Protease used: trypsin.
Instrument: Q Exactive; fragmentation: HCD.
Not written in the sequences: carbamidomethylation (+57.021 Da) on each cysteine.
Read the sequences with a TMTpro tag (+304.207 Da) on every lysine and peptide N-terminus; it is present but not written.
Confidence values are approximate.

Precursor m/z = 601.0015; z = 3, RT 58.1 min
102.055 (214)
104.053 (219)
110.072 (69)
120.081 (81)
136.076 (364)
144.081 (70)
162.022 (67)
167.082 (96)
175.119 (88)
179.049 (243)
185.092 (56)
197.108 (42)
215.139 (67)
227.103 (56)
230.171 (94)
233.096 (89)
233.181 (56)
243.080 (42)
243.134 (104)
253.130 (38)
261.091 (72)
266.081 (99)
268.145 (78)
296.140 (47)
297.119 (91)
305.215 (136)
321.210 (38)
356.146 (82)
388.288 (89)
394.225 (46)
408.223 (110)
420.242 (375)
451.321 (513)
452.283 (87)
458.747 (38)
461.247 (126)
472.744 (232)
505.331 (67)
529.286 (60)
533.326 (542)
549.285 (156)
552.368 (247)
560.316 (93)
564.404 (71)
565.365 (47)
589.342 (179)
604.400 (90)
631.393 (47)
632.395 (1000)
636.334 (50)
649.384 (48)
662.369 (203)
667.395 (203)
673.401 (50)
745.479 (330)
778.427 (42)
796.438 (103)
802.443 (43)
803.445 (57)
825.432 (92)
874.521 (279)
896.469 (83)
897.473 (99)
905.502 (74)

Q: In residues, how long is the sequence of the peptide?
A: Its length is 10 residues.

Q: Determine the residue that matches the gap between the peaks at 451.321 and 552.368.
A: The observed gap, 101.047, agrees with the residue mass of threonine (T), 101.048.

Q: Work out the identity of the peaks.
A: b3 (632.395), b2 (533.326), y1 (451.321), b1 (420.242), b4 (745.479), b5 (874.521), y2 (552.368), immonium M (104.053), immonium E (102.055), y3 (667.395), tag ion (305.215), int IE (243.134), y4 (796.438), a3 (604.400), int EM-CO (233.096), int EM (261.091), a2 (505.331), int IE-CO (215.139), y3-H2O (649.384), int EM-H2O (243.080), y4-H2O (778.427)

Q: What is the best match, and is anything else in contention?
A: DIVIEMEDTK, probability 99%

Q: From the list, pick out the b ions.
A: b1, b2, b3, b4 and b5.

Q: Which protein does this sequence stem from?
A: Myoferlin (MYOF, Q9NZM1), residues 1427 to 1436.

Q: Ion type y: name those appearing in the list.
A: y1, y2, y3 and y4.